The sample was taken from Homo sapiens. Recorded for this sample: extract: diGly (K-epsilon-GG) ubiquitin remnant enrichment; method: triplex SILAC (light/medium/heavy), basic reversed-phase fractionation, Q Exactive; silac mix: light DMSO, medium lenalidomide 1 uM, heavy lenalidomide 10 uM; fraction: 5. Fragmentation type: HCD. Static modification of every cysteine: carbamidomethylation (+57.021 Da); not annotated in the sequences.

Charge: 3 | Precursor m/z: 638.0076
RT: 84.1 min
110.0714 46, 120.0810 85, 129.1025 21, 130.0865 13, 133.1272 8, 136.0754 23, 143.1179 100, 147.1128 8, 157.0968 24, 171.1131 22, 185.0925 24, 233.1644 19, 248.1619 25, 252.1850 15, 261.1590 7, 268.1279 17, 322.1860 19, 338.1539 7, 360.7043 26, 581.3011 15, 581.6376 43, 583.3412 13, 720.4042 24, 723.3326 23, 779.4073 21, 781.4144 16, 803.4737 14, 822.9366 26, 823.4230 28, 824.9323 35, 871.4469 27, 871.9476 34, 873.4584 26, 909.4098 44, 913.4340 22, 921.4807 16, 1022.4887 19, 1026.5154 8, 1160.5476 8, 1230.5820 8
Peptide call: GLPSTLLAHIWSLCDTK [99%]
PTMs: only the fixed ones
Monoisotopic mass: 1910.9924 Da
Mass error: +4.5 ppm
Backbone bonds with an ion: 9 of 16
Organism: Homo sapiens
Measured neutral mass: 1911.001 Da
Residues the ladder does not order: G1-L2, T5-L7, A8-H9, S12-D15
Peak assignments:
ion	m/z
y1	147.1128
y2	248.1619
y6	723.3326
y7	909.4098
y8	1022.4887
y10	1230.5820
y13²⁺	779.4073
y14²⁺	822.9366
y15²⁺	871.4469
y15³⁺	581.3011
b2	171.1131
y1-H2O	129.1025
y1-NH3	130.0865
a2	143.1179
internal LAH	322.1860
internal PSTLLA	583.3412
Imm-H	110.0714
y15²⁺ 13C	871.9476